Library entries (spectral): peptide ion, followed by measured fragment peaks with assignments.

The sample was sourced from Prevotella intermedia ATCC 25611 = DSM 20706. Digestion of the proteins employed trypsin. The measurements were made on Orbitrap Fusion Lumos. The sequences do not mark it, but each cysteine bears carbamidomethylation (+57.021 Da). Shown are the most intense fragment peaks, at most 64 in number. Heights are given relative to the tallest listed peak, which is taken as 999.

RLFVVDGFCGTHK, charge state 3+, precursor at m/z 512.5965
BEGIN PEAKS
[104.01]=29
[110.07]=159 = immonium H
[115.10]=37
[117.72]=36
[120.08]=417 = immonium F
[128.97]=47
[129.10]=261 = y(1)-H2O
[130.09]=94 = y(1)-NH3
[133.04]=119 = immonium C(cam)
[136.08]=101
[141.10]=72
[147.11]=157 = y(1)
[148.72]=48
[157.10]=45
[172.65]=46
[177.10]=64
[178.13]=61
[182.05]=50
[183.11]=143
[184.21]=55
[200.14]=60
[204.55]=45
[211.14]=47
[215.10]=68 = int(VD)
[229.22]=50
[253.13]=66
[260.20]=102
[266.16]=96 = y(2)-H2O
[284.17]=119 = y(2)
[301.64]=90 = y(5)^2
[316.95]=55
[329.58]=61
[336.82]=53
[375.17]=105 = y(6)^2
[403.68]=98 = y(7)^2
[411.22]=60
[417.26]=416 = b(3)
[442.24]=158 = y(4)
[450.31]=67
[456.17]=65 = int(CGTH)
[488.33]=225 = a(4)
[516.33]=999 = b(4)
[547.28]=55
[584.26]=67 = y(5)-H2O
[587.40]=74 = a(5)
[602.27]=418 = y(5)
[615.40]=259 = b(5)
[652.37]=154
[657.36]=144
[730.43]=176 = b(6)
[737.60]=61
[749.34]=110 = y(6)
[759.42]=73
[765.45]=129
[787.45]=351 = b(7)
[806.36]=239 = y(7)
[903.38]=64 = y(8)-H2O
[906.52]=90 = a(8)
[921.39]=271 = y(8)
[934.51]=61 = b(8)
[1020.46]=61 = y(9)
[1060.27]=57
[1425.80]=60
END PEAKS
Confidence in the match: high, 99%

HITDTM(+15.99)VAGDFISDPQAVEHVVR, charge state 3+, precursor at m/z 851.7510
BEGIN PEAKS
[110.07]=313 = immonium H
[115.09]=78
[120.08]=471 = immonium F
[128.11]=115
[129.10]=820
[130.09]=117
[136.08]=562
[141.02]=89
[143.12]=72 = int(VA-CO)
[147.11]=175
[171.11]=367 = int(VA)
[175.12]=218 = y(1)
[183.15]=113
[185.09]=114 = int(DP-CO)
[185.16]=72
[199.11]=109
[200.10]=74 = int(QA)
[201.12]=92 = int(IS)
[211.14]=83
[213.09]=96 = int(DP)
[223.11]=66
[223.16]=207 = a(2)
[226.12]=161 = int(PQ)
[228.13]=81 = int(VAG)
[233.16]=87
[238.19]=171
[244.09]=81 = int(AGD)
[249.16]=77
[251.15]=220 = b(2)
[258.14]=86
[275.17]=99
[292.13]=108
[297.16]=80 = int(PQA)
[314.13]=65
[349.15]=93 = b(6)-H2O^2
[358.16]=75 = b(6)^2
[397.21]=67
[399.23]=95
[510.32]=136 = y(4)
[517.79]=272 = y(9)^2
[525.27]=127 = int(PQAVE)
[550.26]=79 = b(5)-H2O
[639.36]=199 = y(5)
[688.33]=135
[715.31]=233 = b(6)
[738.43]=163 = y(6)
[809.46]=328 = y(7)
[814.38]=175 = b(7)
[831.42]=140
[858.44]=176
[879.45]=65
[971.52]=113
[1017.55]=99 = y(9)-NH3
[1034.58]=999 = y(9)
[1057.46]=289 = b(10)
[1134.58]=131
[1140.54]=125 = b(21)^2
[1149.08]=81
[1149.59]=169 = y(10)
[1176.52]=74
[1188.53]=65
[1204.54]=139 = b(11)
[1236.64]=334 = y(11)
[1254.64]=187
END PEAKS
Confidence in the match: high, 99%